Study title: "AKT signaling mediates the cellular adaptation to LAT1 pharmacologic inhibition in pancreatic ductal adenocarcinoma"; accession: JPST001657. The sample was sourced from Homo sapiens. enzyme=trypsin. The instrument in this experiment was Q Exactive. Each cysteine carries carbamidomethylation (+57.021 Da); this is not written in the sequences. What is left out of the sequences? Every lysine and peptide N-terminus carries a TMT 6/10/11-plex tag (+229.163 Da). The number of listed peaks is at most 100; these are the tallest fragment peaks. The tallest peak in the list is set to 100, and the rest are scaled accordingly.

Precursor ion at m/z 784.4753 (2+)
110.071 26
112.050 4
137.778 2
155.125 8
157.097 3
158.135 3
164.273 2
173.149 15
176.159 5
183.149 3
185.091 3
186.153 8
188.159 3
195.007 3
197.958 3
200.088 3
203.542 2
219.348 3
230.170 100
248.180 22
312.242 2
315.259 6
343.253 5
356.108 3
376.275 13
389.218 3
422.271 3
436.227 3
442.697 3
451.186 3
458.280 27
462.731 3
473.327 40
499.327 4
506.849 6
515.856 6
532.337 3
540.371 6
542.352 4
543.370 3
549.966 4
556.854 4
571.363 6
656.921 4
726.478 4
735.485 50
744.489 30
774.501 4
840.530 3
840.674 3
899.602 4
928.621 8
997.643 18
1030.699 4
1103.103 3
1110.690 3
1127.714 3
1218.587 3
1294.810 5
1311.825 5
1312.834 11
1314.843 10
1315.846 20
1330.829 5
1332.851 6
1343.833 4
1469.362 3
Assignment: LDLKS(+79.97)PK
Confidence in the match: very high
Formula: C60[13C]12H126N12[15N]3O20P
Calculated monoisotopic mass: 1566.9355 Da
Error: +0.4 ppm
Share of listed intensity explained: 50%
Bond coverage: 6 of 6
From protein: Protein AHNAK2 (AHNAK2, Q8IVF2)
Observed mass: 1566.936 Da
Residues whose order the peaks leave open: none
Ions assigned: [(376.275, "y1 +K"), (473.327, "y2 +P"), (343.253, "b1 +L"), (458.280, "b2 +D"), (571.363, "b3 +L"), (928.621, "b4 +K"), (542.352, "y3-H3PO4"), (899.602, "y4-H3PO4"), (506.849, "y5-H3PO4^2+"), (1127.714, "y6-H3PO4"), (997.643, "b5-H3PO4"), (499.327, "b5-H3PO4^2+"), (315.259, "a1"), (543.370, "a3"), (735.485, "precursor-H3PO4^2+"), (230.170, "tag ion")]